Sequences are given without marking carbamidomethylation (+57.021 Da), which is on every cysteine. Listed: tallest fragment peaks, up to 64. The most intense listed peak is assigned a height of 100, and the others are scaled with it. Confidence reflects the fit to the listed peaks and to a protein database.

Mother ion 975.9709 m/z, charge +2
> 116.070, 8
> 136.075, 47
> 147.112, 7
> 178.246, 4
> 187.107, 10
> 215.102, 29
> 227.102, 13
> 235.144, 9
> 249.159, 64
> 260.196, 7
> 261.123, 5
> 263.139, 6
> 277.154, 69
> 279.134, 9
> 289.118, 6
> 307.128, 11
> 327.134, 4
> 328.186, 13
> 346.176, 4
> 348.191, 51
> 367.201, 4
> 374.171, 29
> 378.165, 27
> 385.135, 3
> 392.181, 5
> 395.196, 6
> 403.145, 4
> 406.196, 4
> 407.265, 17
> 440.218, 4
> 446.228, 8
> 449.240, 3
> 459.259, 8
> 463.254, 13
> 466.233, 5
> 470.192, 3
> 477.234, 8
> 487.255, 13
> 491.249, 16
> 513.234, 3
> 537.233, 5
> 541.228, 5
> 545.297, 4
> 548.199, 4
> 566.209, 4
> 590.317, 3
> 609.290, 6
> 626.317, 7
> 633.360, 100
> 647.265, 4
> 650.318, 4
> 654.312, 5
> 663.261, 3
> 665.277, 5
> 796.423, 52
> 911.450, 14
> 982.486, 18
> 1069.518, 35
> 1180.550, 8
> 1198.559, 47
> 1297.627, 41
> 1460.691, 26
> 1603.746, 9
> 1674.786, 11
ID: YLAE(me)YVESADYPEFIK (fairly confident, 90%)
Molecular formula: C93H131N17O29 | Share of listed intensity explained: 89% | Neutral mass: 1949.927 Da | Order not shown by the fragments: Y1-L2, P12-E13
Assigned peaks: 633.360 y5, 277.154 b2, 249.159 a2, 796.423 y6, 348.191 b3, 136.075 imm(Y), 1198.559 y10, 1297.627 y11, 1069.518 y9, 374.171 int. PEF, 215.102 int. AE(me), 378.165 int. AE(me)Y, 1460.691 y12, 982.486 y8, 407.265 y3, 491.249 b4, 911.450 y7, 328.186 int. LAE(me), 227.102 int. PE, 463.254 a4, 487.255 int. PEFI, 307.128 int. E(me)Y, 1674.786 y14, 187.107 int. AE(me)-CO, 1603.746 y13, 279.134 int. E(me)Y-CO, 235.144 int. YV-CO, 477.234 int. AE(me)YV, 1180.550 y10-H2O, 147.112 y1, 626.317 a5, 260.196 y2, 263.139 int. YV, 289.118 int. E(me)Y-H2O, 537.233 int. YPEF, 261.123 int. YP, 392.181 int. YVE, 654.312 b5, 406.196 int. E(me)YV, 403.145 int. ESAD

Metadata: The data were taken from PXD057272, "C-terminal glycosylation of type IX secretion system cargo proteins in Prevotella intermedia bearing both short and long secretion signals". Species sampled: Prevotella intermedia ATCC 25611 = DSM 20706. Sample conditions: strain: ATCC 25611; medium: brain-heart infusion and tryptic soy broth with hemin, vitamin K and cysteine; time: 24 h growth. enzyme=trypsin. Mass spectrometer: Orbitrap Fusion Lumos. Fragmentation method: HCD.